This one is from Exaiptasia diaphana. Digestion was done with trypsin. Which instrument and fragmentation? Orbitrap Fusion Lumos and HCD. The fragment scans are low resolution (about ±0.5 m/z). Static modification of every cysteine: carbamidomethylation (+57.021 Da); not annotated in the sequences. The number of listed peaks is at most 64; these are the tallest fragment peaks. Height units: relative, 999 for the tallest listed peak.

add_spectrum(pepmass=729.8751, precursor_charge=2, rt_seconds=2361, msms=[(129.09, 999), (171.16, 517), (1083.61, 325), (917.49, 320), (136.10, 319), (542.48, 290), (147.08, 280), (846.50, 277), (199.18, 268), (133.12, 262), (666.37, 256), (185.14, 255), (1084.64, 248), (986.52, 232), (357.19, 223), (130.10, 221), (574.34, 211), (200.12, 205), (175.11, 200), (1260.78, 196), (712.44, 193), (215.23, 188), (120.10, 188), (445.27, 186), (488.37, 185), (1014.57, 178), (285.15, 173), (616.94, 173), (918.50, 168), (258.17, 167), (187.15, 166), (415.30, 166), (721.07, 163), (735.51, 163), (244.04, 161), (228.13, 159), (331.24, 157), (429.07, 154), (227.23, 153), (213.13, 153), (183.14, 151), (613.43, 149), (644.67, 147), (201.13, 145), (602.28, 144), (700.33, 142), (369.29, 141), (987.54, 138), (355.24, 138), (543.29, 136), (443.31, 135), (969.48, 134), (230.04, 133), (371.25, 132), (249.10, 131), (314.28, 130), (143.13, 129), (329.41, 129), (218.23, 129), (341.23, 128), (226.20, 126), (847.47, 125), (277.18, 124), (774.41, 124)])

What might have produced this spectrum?
- VVDDLASNAENIAK (99%)

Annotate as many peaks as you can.
m/z 129.09: y1-H2O
m/z 147.08: y1
m/z 171.16: a2
m/z 199.18: b2
m/z 218.23: y2
m/z 314.28: b3 or y3-NH3
m/z 331.24: y3
m/z 445.27: y4
m/z 574.34: y5
m/z 613.43: b6
m/z 700.33: b7
m/z 721.07: p-H2O++
m/z 846.50: y8
m/z 847.47: y8 M+1
m/z 917.49: y9
m/z 918.50: y9 M+1
m/z 986.52: a10
m/z 1014.57: b10
m/z 1260.78: y12

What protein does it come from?
L-fucose kinase (A0A913YE08), residues 1002 to 1015.

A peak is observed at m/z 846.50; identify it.
The ion observed at m/z 846.50 is y8. It represents the last 8 residues (SNAENIAK), charge 1+.

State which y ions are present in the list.
y1, y2, y3, y4, y5, y8, y9 and y12.

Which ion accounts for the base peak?
For m/z 129.09, the assignment is y1-H2O: the last residue (K), charge 1+ after loss of water.